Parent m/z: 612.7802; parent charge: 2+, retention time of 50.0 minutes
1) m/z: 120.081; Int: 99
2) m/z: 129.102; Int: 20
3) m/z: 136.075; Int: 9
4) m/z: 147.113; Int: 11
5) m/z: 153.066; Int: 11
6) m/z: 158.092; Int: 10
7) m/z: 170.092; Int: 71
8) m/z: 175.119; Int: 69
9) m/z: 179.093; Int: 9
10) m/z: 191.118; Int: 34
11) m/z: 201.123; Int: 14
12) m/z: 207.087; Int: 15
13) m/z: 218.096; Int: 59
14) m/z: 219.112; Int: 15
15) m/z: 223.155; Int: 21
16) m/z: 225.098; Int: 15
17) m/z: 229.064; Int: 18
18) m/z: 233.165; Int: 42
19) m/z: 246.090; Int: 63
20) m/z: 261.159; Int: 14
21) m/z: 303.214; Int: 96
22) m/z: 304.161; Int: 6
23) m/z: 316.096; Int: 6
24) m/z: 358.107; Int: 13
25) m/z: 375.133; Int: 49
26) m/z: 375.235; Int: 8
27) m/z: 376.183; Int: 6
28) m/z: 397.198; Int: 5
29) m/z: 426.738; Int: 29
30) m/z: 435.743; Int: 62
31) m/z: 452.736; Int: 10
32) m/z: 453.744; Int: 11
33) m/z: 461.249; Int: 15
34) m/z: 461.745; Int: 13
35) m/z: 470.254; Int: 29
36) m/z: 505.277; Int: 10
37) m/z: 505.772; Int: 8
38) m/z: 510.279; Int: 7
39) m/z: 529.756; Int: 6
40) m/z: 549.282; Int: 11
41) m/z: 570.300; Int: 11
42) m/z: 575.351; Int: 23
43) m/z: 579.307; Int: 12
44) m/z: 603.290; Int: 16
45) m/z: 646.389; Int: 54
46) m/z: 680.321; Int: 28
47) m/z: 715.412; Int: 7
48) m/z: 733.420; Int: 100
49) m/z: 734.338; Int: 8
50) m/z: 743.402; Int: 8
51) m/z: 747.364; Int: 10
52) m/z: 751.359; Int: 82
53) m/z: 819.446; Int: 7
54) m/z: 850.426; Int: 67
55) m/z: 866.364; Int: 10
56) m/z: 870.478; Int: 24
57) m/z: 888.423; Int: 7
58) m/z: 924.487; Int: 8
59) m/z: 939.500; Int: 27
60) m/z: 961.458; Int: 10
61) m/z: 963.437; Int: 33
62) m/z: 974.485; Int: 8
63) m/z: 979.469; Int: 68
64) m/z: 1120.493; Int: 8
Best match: NMEVAMMDKR, secure, 99%
Modifications: none | Monoisotopic mass: 1223.5461 Da | Error: -0.2 ppm | Matched intensity: 40% | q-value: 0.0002 | Order not shown by the fragments: N1-M2, M7-D8
Explained peaks: 158.092 is y1-NH3, 175.119 is y1, 218.096 is a2, 229.064 is b2-NH3, 246.090 is b2, 303.214 is y2, 358.107 is b3-NH3, 375.133 is b3, 376.183 is y6 2+, 549.282 is y4, 680.321 is y5, 734.338 is y6-NH3, 751.359 is y6, 850.426 is y7, 961.458 is y8-H2O, 979.469 is y8

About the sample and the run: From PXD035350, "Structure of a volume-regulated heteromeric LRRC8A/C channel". The study's record names Homo sapiens and Mus musculus. The proteins were cleaved with trypsin. Which instrument? Orbitrap Exploris 480.